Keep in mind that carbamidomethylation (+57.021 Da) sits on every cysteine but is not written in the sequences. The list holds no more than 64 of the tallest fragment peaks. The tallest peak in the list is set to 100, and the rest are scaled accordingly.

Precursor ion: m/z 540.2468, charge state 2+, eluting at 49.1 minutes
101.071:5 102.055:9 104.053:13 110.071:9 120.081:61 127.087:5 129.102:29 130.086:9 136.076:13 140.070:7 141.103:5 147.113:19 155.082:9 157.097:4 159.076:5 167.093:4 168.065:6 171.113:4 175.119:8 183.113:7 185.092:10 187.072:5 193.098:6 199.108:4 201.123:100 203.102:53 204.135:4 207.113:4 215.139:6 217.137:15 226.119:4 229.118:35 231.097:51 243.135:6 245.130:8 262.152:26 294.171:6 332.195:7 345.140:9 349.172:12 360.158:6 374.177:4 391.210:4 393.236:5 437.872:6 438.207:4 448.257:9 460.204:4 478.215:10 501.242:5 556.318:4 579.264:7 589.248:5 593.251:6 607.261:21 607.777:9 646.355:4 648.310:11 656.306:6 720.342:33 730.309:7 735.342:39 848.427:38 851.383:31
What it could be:
* DLMLEESDK (90%)
Formula: C44H74N10O19S; Monoisotopic mass: 1078.4852 Da; Bonds covered: 6 of 8; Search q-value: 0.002
Assigned peaks:
101.071 5 ?
102.055 9 imm(E)
104.053 13 imm(M)
110.071 9 ?
120.081 61 ?
127.087 5 ?
129.102 29 y1-18
130.086 9 y1-17
136.076 13 ?
140.070 7 ?
141.103 5 ?
147.113 19 y1
155.082 9 ?
157.097 4 ?
159.076 5 ?
167.093 4 ?
168.065 6 ?
171.113 4 ?
175.119 8 ?
183.113 7 ?
185.092 10 ?
187.072 5 ?
193.098 6 ?
199.108 4 ?
201.123 100 a2
203.102 53 ?
204.135 4 ?
207.113 4 ?
215.139 6 ?
217.137 15 ?
226.119 4 ?
229.118 35 b2
231.097 51 y4-17^2
243.135 6 ?
245.130 8 ?
262.152 26 ?
294.171 6 ?
332.195 7 ?
345.140 9 ?
349.172 12 y3
360.158 6 b3
374.177 4 int MLE
391.210 4 ?
393.236 5 ?
437.872 6 ?
438.207 4 ?
448.257 9 ?
460.204 4 y4-18
478.215 10 y4
501.242 5 ?
556.318 4 ?
579.264 7 ?
589.248 5 y5-18
593.251 6 ?
607.261 21 y5
607.777 9 ?
646.355 4 ?
648.310 11 ?
656.306 6 ?
720.342 33 y6
730.309 7 ?
735.342 39 ?
848.427 38 ?
851.383 31 y7

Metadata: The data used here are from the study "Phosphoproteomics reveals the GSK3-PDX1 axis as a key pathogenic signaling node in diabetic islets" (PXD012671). The study's record names Homo sapiens and Mus musculus. Sample conditions: material: pancreatic islets. The protease here was trypsin. The instrument in this experiment was Q Exactive; ions were fragmented by HCD.